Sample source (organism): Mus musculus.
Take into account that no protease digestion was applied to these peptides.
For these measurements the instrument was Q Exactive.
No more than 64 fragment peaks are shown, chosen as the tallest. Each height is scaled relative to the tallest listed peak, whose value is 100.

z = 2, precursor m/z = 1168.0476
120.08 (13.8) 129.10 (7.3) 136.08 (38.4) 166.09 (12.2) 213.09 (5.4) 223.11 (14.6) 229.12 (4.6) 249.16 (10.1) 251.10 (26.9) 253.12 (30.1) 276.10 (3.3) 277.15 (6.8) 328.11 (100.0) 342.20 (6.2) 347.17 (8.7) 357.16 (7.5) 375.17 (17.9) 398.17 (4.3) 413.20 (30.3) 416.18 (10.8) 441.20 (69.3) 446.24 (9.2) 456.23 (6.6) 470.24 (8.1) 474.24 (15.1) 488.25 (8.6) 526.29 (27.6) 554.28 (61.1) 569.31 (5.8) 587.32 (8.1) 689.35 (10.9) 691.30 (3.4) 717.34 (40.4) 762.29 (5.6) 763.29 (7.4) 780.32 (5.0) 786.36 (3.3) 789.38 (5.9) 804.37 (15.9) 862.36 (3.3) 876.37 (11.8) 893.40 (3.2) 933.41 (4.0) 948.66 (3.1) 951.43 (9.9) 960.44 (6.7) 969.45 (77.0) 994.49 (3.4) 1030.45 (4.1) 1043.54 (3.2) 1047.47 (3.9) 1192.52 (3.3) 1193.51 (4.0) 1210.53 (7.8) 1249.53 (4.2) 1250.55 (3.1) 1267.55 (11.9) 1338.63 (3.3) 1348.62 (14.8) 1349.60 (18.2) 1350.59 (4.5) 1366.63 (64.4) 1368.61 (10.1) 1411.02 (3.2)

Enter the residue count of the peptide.
A total of 22 residues.

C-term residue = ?
Phenylalanine (F).

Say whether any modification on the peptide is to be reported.
No modifications to list.

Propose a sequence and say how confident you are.
VSMGVISDGNSYGVPDDLLYSF
Est. probability: 0.99
Alternatives: nothing close

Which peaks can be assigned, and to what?
imm F at 120.08 | imm Y at 136.08 | y1 at 166.09 | PD internal at 213.09 | SY-CO internal at 223.11 | DL internal at 229.12 | LY-CO internal at 249.16 | SY internal at 251.10 | y2 at 253.12 | SMG internal at 276.10 | LY internal at 277.15 | PDD internal at 328.11 | DLL internal at 342.20 | a4 at 347.17 | b4-H2O at 357.16 | b4 at 375.17 | y3-H2O at 398.17 | y3 at 416.18 | PDDL internal at 441.20 | a5 at 446.24 | b5-H2O at 456.23 | b5 at 474.24 | PDDLL internal at 554.28 | b6-H2O at 569.31 | b6 at 587.32 | PDDLLY internal at 717.34 | b8 at 789.38 | y8-H2O at 951.43 | b10 at 960.44 | y8 at 969.45 | b11-NH3 at 1030.45 | b11 at 1047.47 | b12-H2O at 1192.52 | b12-NH3 at 1193.51 | b12 at 1210.53 | b13 at 1267.55 | a14 at 1338.63 | b14-H2O at 1348.62 | b14-NH3 at 1349.60 | b14 at 1366.63